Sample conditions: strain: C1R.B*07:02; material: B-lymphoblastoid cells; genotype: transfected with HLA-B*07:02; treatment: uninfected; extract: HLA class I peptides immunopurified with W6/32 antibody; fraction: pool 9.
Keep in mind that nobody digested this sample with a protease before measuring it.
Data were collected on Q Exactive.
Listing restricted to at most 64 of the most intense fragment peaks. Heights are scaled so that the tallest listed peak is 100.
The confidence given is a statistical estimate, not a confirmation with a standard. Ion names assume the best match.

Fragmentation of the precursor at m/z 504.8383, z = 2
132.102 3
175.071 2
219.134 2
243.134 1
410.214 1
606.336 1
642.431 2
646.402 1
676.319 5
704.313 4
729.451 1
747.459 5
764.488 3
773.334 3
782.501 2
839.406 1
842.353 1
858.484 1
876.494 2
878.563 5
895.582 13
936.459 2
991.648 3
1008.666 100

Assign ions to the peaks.
132.102  y1
642.431  y6
747.459  b7-NH3
764.488  b7
878.563  y8-NH3
895.582  y8
1008.666  prec

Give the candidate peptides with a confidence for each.
LPRAAVRIL
Confidence: 99%

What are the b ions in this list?
b7.